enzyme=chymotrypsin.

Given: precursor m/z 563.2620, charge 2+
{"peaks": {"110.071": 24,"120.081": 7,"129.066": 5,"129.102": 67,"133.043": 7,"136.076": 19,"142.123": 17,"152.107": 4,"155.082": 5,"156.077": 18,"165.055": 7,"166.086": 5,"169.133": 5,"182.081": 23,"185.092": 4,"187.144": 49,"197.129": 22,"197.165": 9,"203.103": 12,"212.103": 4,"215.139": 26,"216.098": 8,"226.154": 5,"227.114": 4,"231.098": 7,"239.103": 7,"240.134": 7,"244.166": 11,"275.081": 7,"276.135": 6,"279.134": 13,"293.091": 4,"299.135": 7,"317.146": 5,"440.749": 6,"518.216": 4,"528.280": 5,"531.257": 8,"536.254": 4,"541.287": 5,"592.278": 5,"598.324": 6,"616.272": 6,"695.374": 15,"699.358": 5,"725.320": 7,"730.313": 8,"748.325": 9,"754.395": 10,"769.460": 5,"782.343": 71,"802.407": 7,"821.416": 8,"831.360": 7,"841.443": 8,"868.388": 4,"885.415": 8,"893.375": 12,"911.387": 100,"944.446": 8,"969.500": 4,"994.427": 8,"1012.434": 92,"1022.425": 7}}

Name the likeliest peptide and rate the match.
ITEGSRGEGGY
Probability correct: 99%

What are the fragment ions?
y9 911.387, y10 1012.434, y8 782.343, a2 187.144, b2 215.139, y1 182.081, b2-H2O 197.129, imm. Y 136.076, internal-TE-CO 203.103, y9-H2O 893.375, b10 944.446, y10-H2O 994.427, y7 725.320, y2 239.103, internal-TE 231.098

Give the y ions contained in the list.
y1, y2, y7, y8, y9 and y10.

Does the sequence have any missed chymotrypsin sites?
Count: 0.

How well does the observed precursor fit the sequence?
Referenced to the computed m/z of 563.2622, the error is -0.3 ppm.